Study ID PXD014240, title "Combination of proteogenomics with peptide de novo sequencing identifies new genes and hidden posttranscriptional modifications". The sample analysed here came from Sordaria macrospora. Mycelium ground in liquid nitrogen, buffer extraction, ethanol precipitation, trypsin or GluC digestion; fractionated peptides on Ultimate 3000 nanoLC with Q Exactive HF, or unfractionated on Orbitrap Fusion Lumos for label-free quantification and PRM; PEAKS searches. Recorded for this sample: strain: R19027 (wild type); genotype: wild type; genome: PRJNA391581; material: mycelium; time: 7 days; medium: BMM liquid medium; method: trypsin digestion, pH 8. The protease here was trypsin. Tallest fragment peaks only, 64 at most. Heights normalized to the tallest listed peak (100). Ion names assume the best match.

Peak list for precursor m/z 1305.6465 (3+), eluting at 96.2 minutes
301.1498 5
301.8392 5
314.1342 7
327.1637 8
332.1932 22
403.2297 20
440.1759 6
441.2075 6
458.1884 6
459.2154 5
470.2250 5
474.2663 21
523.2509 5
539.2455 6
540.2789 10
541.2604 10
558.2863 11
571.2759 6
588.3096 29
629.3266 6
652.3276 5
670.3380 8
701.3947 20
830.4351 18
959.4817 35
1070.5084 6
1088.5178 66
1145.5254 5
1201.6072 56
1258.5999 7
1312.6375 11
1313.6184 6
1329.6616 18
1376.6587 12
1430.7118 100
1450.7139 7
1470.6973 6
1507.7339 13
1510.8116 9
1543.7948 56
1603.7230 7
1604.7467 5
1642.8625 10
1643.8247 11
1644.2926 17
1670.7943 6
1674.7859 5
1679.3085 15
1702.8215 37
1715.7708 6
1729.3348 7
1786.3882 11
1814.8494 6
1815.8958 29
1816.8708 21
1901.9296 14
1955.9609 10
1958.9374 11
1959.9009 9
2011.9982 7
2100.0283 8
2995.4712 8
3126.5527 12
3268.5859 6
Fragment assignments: y13 (1430.7118), y10 (1088.5178), y11 (1201.6072), y14 (1543.7948), b16 (1702.8215), y9 (959.4817), y6 (588.3096), b17 (1815.8958), y3 (332.1932), y5 (474.2663), y4 (403.2297), y7 (701.3947), y8 (830.4351), y12 (1329.6616), y31++ (1679.3085), y29 (3126.5527), b6 (558.2863), y30++ (1643.8247), y12-NH3 (1312.6375), b6-NH3 (541.2604), y18 (1955.9609), y15 (1642.8625), b6-H2O (540.2789), y28-H2O (2995.4712), b4-H2O (327.1637), y20 (2100.0283), b15 (1603.7230), PTD internal (314.1342), y10-H2O (1070.5084), b7 (629.3266), y30-H2O (3268.5859), y31-NH3++ (1670.7943), b5-H2O (441.2075), y6-NH3 (571.2759), b5 (459.2154), SVN internal (301.1498)
Rank 1: ASSVNVAC[Carbamidomethyl]INSNRETVLSGPTDVITQLEEELNAAGQK 99%
PTMs: carbamidomethylation on C8
Explained intensity: 76%
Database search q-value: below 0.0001
Precursor neutral mass: 3913.918 Da
Order not shown by the fragments: A1-N5, I9-T15, S18-G19, P20-D22, G35-K37